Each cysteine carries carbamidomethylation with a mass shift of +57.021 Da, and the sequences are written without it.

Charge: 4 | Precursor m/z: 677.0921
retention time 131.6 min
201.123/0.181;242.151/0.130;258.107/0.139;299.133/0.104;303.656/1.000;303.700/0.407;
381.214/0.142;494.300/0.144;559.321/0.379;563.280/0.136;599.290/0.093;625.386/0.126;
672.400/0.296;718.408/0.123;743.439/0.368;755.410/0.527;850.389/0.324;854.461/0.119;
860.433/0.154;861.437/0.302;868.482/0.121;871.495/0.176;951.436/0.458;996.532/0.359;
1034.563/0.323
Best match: TPLSIISANNELQELMTGETEWTK
Confidence in the match: weak
Observed mass: 2704.339 Da
Marked peaks: 381.214 is b4-H2O; 494.300 is b5-H2O; 563.280 is y4; 599.290 is y21^4+; 625.386 is b6; 850.389 is y7; 951.436 is y8
Likely also present: LREEINLQYQALGEVVR (3+), giving 559.321 is y5; 672.400 is y6; 743.439 is y7; 755.410 is b6; 868.482 is b7; 871.495 is y8; 1034.563 is y9

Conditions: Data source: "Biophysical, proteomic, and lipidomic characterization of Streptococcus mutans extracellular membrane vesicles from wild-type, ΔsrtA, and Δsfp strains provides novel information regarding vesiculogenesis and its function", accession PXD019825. Organism: Streptococcus mutans serotype C. The sample: material: cytoplasmic membrane; medium: Terleckyj defined medium; genotype: wild type. The protein sample was treated with trypsin for digestion. The spectra were recorded on Q Exactive HF.